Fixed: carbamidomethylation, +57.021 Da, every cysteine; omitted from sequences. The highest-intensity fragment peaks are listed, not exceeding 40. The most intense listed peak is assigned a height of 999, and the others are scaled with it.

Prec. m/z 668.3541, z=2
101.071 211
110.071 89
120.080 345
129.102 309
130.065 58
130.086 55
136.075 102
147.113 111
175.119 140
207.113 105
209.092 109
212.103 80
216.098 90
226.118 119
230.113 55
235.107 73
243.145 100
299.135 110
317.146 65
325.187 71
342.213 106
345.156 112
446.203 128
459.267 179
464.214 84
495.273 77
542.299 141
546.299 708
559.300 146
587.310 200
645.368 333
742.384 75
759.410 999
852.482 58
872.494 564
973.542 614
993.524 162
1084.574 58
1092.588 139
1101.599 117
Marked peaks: 175.119 [y1+ +R]; 459.267 [y4+ +GNI]; 546.299 [y5+ +S]; 645.368 [y6+ +V]; 759.410 [y7+ +N]; 872.494 [y8+ +L]; 973.542 [y9+ +T]; 1101.599 [y10+ +Q]; 235.107 [b2+ +FS]; 464.214 [b4+ +QT]; 742.384 [y7-NH3+]; 1084.574 [y10-NH3+]; 542.299 [y10-H2O++]; 345.156 [b3-H2O+]; 446.203 [b4-H2O+]; 207.113 [a2+]; 212.103 [internal QT-H2O]; 216.098 [internal SQ]; 230.113 [internal QT]; 299.135 [internal SQT-H2O]; 317.146 [internal SQT]; 101.071 [Imm-Q]; 120.080 [Imm-F]
Top candidate: FSQTLNVSGNIR (confident)
Molecular formula: C57H94N18O19
Calculated monoisotopic mass: 1334.6943 Da
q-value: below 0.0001
Order not fixed by the main ion series: F1-S2, G9-I11

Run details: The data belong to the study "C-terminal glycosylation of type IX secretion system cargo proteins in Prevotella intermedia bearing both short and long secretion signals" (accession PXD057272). Derived from Prevotella intermedia ATCC 25611 = DSM 20706. Sample details: strain: ATCC 25611; medium: brain-heart infusion and tryptic soy broth with hemin, vitamin K and cysteine; time: 24 h growth. Protease: trypsin. Mass spectrometer: Orbitrap Fusion Lumos.